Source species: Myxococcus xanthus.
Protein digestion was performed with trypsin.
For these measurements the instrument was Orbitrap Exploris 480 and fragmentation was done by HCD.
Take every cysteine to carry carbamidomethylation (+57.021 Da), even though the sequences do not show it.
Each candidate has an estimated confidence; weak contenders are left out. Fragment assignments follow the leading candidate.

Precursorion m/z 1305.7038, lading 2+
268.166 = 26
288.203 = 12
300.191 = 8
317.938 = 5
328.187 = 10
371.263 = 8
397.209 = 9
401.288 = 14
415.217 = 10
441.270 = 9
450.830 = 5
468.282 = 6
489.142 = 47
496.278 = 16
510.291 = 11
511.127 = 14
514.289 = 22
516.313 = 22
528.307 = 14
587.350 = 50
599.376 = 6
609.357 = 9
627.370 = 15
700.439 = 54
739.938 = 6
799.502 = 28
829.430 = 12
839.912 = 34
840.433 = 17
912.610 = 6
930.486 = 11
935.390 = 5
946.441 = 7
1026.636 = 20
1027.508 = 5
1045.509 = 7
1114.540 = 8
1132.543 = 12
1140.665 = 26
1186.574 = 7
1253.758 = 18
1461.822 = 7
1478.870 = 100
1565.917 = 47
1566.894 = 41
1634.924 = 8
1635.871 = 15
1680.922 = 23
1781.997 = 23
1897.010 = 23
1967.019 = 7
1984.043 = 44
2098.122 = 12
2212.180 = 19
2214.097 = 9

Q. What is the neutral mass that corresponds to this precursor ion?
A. A neutral mass of 2609.393 Da follows from (m/z − 1.00728) × 2.

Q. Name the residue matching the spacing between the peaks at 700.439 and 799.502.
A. A residue mass of 99.068, that of valine (V), matches the observed gap of 99.063.

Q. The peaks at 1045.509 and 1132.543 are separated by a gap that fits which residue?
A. The two peaks differ by 87.034; this matches serine (S), residue mass 87.032.

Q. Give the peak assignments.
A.
| m/z | ion |
|---|---|
| 288.20 | y2+ +LR |
| 401.29 | y3+ +I |
| 516.31 | y4+ +D |
| 587.35 | y5+ +A |
| 700.44 | y6+ +I |
| 799.50 | y7+ +V |
| 1026.64 | y9+ +NL |
| 1140.67 | y10+ +N |
| 1253.76 | y11+ +L |
| 1478.87 | y13+ +PQ |
| 739.94 | y13++ |
| 1565.92 | y14+ +S |
| 1680.92 | y15+ +D |
| 1782.00 | y16+ +T |
| 1897.01 | y17+ +D |
| 1984.04 | y18+ +S |
| 2212.18 | y20+ +DL |
| 514.29 | b5+ |
| 627.37 | b6+ +L |
| 829.43 | b8+ +SD |
| 930.49 | b9+ +T |
| 1045.51 | b10+ +D |
| 1132.54 | b11+ +S |
| 1461.82 | y13-NH3+ |
| 1967.02 | y18-NH3+ |
| 268.17 | b3-H2O+ |
| 496.28 | b5-H2O+ |
| 609.36 | b6-H2O+ |
| 1027.51 | b10-H2O+ |
| 1114.54 | b11-H2O+ |
| 599.38 | a6+ |
| 300.19 | internal-SVI |
| 328.19 | internal-VID |
| 415.22 | internal-SVID |
| 441.27 | internal-VIDL |

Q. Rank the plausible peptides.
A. VSVIDLSDTDSPQLNNLVIADILR
Conf.: 99%
Other possibilities: -

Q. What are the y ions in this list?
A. y2, y3, y4, y5, y6, y7, y9, y10, y11, y13, y14, y15, y16, y17, y18 and y20.

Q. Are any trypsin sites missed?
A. There are none.